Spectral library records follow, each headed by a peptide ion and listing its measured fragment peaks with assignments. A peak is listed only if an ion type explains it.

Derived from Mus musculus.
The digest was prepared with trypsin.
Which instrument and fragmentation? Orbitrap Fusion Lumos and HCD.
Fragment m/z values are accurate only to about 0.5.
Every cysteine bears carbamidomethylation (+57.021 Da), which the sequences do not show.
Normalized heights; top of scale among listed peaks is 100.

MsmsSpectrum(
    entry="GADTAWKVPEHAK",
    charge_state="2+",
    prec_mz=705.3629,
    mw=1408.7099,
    mass=[129.1, 218.1, 226.2, 244.1, 327.1, 345.1, 355.1, 398.2, 416.2, 581.3, 582.4, 597.0, 632.3, 680.3, 696.4, 697.2, 808.5, 809.5, 829.4, 830.4, 994.5, 995.6],
    y=[57.25, 25.63, 16.12, 21.59, 19.42, 28.33, 36.07, 25.65, 36.32, 100.00, 42.51, 28.96, 59.36, 79.70, 87.76, 58.24, 73.81, 43.90, 59.45, 29.61, 56.48, 32.43],
    annotation=["b2", "y2", "b3-H2O", "b3", "b4-H2O", "b4", "y3", "b5-H2O", "b5", "y5", "y5 iso1", "b11²⁺", "b12²⁺ or y11-H2O²⁺", "y6", "p-H2O²⁺", "p-NH3²⁺", "y7", "y7 iso1", "b8", "b8 iso1", "y8", "y8 iso1"]
)
Match probability: 99%

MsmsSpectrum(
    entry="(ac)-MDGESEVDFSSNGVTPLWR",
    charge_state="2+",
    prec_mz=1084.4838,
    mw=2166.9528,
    mass=[175.1, 289.1, 346.1, 361.2, 475.2, 476.2, 544.1, 562.2, 571.3, 572.3, 672.4, 691.2, 771.5, 790.3, 791.3, 828.5, 829.4, 905.3, 942.5, 1029.5, 1030.5, 1116.6, 1117.6, 1263.6, 1264.6, 1378.7, 1379.6, 1477.8, 1478.8],
    y=[13.85, 8.06, 20.72, 18.13, 46.58, 10.46, 11.99, 8.94, 100.00, 31.88, 73.68, 21.17, 8.12, 21.81, 10.44, 17.74, 9.28, 7.95, 11.47, 24.87, 16.96, 41.16, 27.00, 19.67, 14.38, 38.06, 31.76, 13.64, 13.56],
    annotation=["y1", "b2", "b3", "y2", "b4", "b4 iso1", "b5-H2O", "b5", "y4", "y4 iso1", "y5", "b6", "y6", "b7", "b7 iso1", "y7", "y7 iso1", "b8", "y8", "y9", "y9 iso1", "y10", "y10 iso1", "y11", "y11 iso1", "y12", "y12 iso1", "y13", "y13 iso1"]
)
Match probability: 99%

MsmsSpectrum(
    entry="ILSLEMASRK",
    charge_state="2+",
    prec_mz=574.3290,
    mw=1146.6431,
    mass=[129.2, 147.2, 199.3, 227.2, 314.2, 461.4, 517.9, 565.0, 592.3, 721.4, 834.4, 921.5, 922.5],
    y=[32.62, 10.61, 44.34, 29.28, 11.86, 47.77, 25.80, 100.00, 19.43, 22.65, 11.18, 62.53, 29.91],
    annotation=["y1-H2O", "y1", "a2", "b2", "b3", "y4 or y8²⁺", "y9²⁺", "p-H2O²⁺", "y5", "y6", "y7", "y8", "y8 iso1"]
)
Match probability: 99%